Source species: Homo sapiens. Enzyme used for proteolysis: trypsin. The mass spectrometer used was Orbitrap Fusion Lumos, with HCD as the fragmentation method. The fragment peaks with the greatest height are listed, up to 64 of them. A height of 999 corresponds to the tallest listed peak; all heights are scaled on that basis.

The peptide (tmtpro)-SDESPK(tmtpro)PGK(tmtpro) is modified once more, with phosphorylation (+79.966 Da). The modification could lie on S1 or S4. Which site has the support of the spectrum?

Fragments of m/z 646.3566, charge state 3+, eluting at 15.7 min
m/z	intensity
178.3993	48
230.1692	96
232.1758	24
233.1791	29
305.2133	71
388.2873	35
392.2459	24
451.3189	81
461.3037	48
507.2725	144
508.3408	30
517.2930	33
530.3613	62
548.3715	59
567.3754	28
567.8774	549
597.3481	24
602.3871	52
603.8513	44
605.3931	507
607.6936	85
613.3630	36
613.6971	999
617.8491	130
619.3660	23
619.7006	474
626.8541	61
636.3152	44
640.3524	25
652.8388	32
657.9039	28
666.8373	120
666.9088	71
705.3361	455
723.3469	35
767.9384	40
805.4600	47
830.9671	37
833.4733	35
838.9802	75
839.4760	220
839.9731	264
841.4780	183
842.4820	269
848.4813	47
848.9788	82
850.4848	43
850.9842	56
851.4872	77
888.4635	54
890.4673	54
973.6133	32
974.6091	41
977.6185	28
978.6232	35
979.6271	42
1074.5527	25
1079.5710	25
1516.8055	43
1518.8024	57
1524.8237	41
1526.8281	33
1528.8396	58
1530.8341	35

Fits S4, not S1: b1 at 392.2459, b2 at 507.2725 and b3 at 636.3152. Assigned site S4: (tmtpro)-SDES(ph)PK(tmtpro)PGK(tmtpro).

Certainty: 0.99
Assigned peaks:
* 613.6971 = precursor-H3PO4^3
* 567.8774 = y5^2
* 605.3931 = y3
* 705.3361 = b4-H3PO4
* 507.2725 = b2
* 617.8491 = b6-H3PO4^2
* 666.8373 = b6^2
* 451.3189 = y1
* 666.9088 = y7-H3PO4^2
* 305.2133 = whole tag
* 530.3613 = internal PK(tmtpro)
* 602.3871 = y6-H3PO4^2
* 636.3152 = b3
* 508.3408 = y2
* 640.3524 = precursor-H2O^3
* 392.2459 = b1